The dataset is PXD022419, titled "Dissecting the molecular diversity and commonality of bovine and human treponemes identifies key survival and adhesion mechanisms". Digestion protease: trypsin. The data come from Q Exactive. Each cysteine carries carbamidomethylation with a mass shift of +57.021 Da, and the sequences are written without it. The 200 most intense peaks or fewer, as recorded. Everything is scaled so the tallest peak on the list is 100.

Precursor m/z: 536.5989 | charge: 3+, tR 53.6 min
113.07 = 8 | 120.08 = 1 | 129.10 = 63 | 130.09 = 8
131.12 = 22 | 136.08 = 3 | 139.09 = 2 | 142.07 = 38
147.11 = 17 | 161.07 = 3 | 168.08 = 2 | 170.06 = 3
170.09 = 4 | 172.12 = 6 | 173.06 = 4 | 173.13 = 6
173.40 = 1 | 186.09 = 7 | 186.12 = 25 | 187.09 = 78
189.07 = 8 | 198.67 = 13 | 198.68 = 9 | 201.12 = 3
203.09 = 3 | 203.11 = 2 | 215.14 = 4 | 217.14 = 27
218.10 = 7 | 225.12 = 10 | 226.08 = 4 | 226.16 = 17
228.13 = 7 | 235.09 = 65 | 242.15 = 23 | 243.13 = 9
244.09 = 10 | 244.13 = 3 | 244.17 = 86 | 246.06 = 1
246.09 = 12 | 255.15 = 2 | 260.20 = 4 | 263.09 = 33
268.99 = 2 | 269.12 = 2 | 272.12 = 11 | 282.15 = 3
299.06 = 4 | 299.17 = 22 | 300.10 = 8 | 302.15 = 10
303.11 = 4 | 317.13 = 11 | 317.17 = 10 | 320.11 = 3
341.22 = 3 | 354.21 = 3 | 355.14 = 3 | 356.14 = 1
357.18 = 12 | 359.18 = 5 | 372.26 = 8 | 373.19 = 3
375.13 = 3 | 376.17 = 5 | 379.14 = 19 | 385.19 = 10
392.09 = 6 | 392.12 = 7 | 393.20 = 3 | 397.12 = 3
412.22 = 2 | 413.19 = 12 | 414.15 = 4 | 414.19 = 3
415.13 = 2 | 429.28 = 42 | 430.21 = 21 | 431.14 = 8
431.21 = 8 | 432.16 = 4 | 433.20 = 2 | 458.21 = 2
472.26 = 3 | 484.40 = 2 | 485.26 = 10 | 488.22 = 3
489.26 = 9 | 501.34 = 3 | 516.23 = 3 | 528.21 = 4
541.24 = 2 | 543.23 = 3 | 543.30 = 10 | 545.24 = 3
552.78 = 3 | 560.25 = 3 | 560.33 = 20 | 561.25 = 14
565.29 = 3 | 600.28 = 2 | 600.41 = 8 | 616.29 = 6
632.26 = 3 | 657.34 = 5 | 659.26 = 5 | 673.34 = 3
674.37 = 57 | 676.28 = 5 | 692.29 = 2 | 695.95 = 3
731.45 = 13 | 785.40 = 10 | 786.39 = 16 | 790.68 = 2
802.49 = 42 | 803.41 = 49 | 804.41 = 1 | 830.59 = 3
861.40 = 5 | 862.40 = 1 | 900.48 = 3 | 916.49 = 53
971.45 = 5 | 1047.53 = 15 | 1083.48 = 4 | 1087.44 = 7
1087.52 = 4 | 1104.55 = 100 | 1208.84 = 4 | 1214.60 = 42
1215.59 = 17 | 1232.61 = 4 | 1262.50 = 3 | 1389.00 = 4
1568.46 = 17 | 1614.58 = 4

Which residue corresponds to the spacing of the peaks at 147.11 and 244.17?
gap=97.06; residue=proline (P); residue mass=97.05

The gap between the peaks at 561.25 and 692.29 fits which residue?
The spacing of 131.04 matches methionine (M), whose residue mass is 131.04.

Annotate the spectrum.
129.10 y1-H2O
130.09 y1-NH3
147.11 y1
161.07 int(GM-CO)
186.09 int(QG)
186.12 int(GK)
189.07 int(GM)
215.14 int(LE-CO)
218.10 int(NM-CO)
225.12 int(LE-H2O)
226.08 int(EN-H2O)
226.16 y2-H2O
235.09 a2
242.15 int(LQ)
243.13 int(LE)
244.09 int(EN)
244.17 y2
246.09 int(NM)
263.09 b2
299.17 int(LQG)
302.15 int(GML)
303.11 int(NMG)
317.13 int(QGM)
317.17 int(MGK)
357.18 int(LEN)
372.26 y3
373.19 int(MLQ)
375.13 int(ENM)
376.17 b3
393.20 y7-H2O^2+
429.28 y4
430.21 int(MLQG)
431.21 int(NMGK)
432.16 int(ENMG)
488.22 int(MLEN)
543.30 y5-NH3
552.78 y10^2+
560.33 y5
561.25 b5
657.34 y6-NH3
674.37 y6
692.29 b6
785.40 y7-H2O
786.39 y7-NH3
803.41 y7
804.41 y7 isotope
916.49 y8
1047.53 y9
1087.52 y10-NH3
1104.55 y10
1214.60 y11-H2O
1215.59 y11-NH3
1232.61 y11

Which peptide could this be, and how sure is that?
MMLQGMLENMGKPK
Confidence: near certain
Other possibilities: n/a